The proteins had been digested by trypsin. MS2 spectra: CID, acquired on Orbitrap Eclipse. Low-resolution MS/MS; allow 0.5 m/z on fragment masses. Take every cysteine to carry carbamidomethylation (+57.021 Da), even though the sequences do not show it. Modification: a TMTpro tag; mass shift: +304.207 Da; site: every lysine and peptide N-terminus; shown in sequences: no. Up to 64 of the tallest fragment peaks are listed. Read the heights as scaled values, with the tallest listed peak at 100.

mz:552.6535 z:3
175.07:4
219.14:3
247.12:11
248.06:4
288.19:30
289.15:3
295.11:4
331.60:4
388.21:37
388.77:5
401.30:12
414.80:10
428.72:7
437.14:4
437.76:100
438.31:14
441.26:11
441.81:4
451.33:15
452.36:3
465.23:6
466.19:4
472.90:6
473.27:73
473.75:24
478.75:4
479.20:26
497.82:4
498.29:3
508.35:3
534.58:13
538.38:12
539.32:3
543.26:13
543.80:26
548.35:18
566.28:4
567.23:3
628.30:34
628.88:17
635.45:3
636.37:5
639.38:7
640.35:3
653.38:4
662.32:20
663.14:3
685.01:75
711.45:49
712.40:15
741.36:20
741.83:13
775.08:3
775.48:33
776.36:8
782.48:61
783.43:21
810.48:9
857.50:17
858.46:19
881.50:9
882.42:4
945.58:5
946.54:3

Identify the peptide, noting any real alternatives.
1. GNADLVAYFLLR - 0.99

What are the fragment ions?
175.07 = y1; 288.19 = y2; 388.21 = b5++; 401.30 = y3; 428.72 = b6-H2O++; 437.76 = b6++; 441.26 = y7++; 473.27 = b7++; 497.82 = y8++; 548.35 = y4; 628.30 = b9++; 662.32 = b4; 663.14 = b4 M+1; 685.01 = b10++; 711.45 = y5; 712.40 = y5 M+1; 741.36 = b11++; 775.48 = b5; 776.36 = b5 M+1; 782.48 = y6; 783.43 = y6 M+1; 857.50 = b6-NH3; 881.50 = y7; 882.42 = y7 M+1; 945.58 = b7; 946.54 = b7 M+1